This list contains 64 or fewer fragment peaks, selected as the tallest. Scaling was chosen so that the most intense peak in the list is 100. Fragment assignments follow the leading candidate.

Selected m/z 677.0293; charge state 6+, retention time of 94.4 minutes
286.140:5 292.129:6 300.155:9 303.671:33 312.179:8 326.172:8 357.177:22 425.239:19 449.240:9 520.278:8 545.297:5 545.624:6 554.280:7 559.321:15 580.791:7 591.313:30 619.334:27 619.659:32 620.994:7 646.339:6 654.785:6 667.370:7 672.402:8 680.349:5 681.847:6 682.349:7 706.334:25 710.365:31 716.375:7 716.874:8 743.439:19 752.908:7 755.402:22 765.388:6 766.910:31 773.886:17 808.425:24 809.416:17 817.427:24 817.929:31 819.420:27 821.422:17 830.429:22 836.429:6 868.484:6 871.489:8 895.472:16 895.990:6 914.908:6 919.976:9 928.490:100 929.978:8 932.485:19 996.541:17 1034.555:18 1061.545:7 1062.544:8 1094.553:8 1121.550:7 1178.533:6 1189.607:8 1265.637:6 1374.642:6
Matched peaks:
m/z 286.140: internal DLG
m/z 300.155: internal IAD
m/z 312.179: y2
m/z 326.172: internal DIP
m/z 357.177: internal GIAD
m/z 425.239: internal DIPV
m/z 449.240: y3
m/z 520.278: y4
m/z 545.297: b15+++
m/z 580.791: b10-H2O++
m/z 591.313: y5
m/z 619.334: y16+++
m/z 646.339: b11++
m/z 681.847: b12++
m/z 682.349: b12++ 13C
m/z 706.334: y6
m/z 710.365: b13++
m/z 716.375: y12++
m/z 716.874: y12++ 13C
m/z 765.388: y13-NH3++
m/z 766.910: b14++
m/z 773.886: y13++
m/z 808.425: b15-H2O++
m/z 817.427: b15++
m/z 817.929: b15++ 13C
m/z 819.420: y7
m/z 821.422: y14-H2O++
m/z 830.429: y14++
m/z 836.429: b7-NH3
m/z 895.472: b17++
m/z 919.976: y16-NH3++
m/z 928.490: y16++
m/z 1061.545: y9
m/z 1062.544: y9 13C
m/z 1189.607: y10
Sequence: LKDLGYYHSTLAGLTVGIADIPVIDNKQEIIDAAHHR (99%)
Formula: C182H290N50O55; Calculated monoisotopic mass: 4056.1433 Da; Error: -2.7 ppm; Explained intensity: 65%; Backbone bonds with an ion: 18 of 36; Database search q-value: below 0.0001; From protein: DNA-directed RNA polymerase subunit beta' (rpoC, Q8DS47); Position in protein: 644-680; Taxon: Streptococcus mutans; Precursor neutral mass: 4056.132 Da

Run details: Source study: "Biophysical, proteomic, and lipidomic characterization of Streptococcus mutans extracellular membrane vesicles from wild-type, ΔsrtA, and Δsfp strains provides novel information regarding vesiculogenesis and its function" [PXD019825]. Sample species: Streptococcus mutans serotype C. The sample: material: cytoplasmic membrane; medium: Terleckyj defined medium; genotype: wild type. Enzymatic digestion was performed using trypsin. Instrument of acquisition: Q Exactive HF.